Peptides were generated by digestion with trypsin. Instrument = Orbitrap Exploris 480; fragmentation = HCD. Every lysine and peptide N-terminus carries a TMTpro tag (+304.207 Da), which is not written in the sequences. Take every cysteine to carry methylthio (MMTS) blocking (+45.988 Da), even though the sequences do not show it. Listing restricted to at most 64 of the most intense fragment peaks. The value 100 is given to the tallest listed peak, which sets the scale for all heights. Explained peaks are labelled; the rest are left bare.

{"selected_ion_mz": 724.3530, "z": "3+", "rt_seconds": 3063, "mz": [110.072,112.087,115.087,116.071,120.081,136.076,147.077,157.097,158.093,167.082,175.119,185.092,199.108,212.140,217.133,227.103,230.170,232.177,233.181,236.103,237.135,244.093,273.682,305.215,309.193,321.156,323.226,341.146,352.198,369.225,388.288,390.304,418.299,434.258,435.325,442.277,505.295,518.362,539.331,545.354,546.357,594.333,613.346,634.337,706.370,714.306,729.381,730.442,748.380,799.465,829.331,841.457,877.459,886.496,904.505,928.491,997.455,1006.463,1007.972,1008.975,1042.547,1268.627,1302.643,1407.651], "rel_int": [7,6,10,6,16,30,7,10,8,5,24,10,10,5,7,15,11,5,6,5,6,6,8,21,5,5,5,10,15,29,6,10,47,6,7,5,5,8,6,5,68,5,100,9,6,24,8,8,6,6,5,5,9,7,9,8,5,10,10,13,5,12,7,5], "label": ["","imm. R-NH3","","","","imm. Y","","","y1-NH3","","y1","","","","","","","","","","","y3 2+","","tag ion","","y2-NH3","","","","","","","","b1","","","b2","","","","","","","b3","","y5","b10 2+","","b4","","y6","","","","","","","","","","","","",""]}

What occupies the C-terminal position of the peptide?
Residue: arginine (R).

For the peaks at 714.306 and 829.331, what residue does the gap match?
A residue mass of 115.027, that of aspartate (D), matches the observed gap of 115.025.

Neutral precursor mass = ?
2170.037 Da = 3 × (m/z − 1.00728).

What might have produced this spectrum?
{"EAENPREVLDQVCYR": "confident"}

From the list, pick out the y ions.
y1, y3, y5 and y6.